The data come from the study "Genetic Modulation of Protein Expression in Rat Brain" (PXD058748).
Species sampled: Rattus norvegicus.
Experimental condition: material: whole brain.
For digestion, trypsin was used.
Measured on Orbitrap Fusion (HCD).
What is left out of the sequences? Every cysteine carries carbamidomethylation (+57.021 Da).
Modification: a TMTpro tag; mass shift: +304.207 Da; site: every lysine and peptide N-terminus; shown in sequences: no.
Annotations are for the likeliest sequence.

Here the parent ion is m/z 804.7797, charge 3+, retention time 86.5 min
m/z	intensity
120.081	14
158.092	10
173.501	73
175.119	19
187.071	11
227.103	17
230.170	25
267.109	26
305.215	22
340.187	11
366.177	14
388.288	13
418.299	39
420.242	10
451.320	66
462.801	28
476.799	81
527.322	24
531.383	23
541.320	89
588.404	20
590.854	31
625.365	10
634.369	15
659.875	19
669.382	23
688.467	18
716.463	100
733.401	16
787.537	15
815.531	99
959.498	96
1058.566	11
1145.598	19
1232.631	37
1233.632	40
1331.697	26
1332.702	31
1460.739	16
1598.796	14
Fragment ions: y1 at 175.119; y6 at 733.401; y8 at 959.498; y9 at 1058.566; y10 at 1145.598; y11 at 1232.631; y12 at 1331.697; y13 at 1460.739; b1 at 418.299; b2 at 531.383; b3 at 588.404; b4 at 716.463; b5 at 815.531; b6++ at 476.799; b7++ at 541.320; b8++ at 590.854; b9++ at 634.369; y1-NH3 at 158.092; b9-H2O++ at 625.365; a4 at 688.467; a5 at 787.537; internal-PE at 227.103; internal-HE at 267.109; internal-PEL at 340.187; internal-VHE at 366.177; tag ion at 305.215; y11 isotope at 1233.632; y12 isotope at 1332.702
Possible sequences:
1) LIGQVHEVSSVPELLNMSR - almost certain
Theoretical neutral mass: 2411.3167 Da; Bonds covered: 13 of 18; Source protein: FRY microtubule binding protein (Fry, A0A096MKB4); Species: Rattus norvegicus; Order not fixed by the main ion series: P12-E13, L14-S18